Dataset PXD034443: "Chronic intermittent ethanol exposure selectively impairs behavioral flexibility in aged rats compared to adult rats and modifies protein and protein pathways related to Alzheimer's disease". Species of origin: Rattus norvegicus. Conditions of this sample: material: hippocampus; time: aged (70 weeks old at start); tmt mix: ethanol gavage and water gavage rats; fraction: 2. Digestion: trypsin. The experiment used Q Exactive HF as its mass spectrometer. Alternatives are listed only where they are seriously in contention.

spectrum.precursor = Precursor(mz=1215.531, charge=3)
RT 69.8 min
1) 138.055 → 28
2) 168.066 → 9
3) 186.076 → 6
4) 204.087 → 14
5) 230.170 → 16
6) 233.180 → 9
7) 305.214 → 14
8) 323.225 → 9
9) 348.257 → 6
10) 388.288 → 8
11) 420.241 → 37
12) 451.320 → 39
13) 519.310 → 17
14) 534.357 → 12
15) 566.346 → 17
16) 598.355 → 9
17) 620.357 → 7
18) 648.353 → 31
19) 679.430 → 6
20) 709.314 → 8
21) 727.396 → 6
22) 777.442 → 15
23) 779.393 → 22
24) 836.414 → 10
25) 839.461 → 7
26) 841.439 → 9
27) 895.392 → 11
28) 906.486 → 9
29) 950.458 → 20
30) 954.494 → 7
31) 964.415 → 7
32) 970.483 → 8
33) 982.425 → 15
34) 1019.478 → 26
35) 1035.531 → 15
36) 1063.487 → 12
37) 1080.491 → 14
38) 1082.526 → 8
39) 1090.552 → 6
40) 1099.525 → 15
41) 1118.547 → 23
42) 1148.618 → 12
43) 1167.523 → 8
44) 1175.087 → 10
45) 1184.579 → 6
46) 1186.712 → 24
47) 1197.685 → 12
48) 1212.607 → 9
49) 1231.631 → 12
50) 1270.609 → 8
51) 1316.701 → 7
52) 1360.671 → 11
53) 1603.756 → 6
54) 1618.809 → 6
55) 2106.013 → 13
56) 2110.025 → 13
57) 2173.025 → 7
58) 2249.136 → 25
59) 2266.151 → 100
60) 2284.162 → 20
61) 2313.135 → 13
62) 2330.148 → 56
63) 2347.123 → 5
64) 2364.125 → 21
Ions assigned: y1 451.320, y2 566.346, y3 679.430, y4 839.461, y5 954.494, y7 1184.579, b3 709.314, b4 895.392, b5 982.425, b5-H2O 964.415, b6-H2O 1063.487, tag ion 305.214
Proposed peptide: [TMTpro]-C[Carbamidomethyl]DEWSVSSN[Deamidated]GQIEC[Carbamidomethyl]ESAESTEDC[Carbamidomethyl]IDK[TMTpro] (prob. 0.75)
Measured neutral mass: 3643.571 Da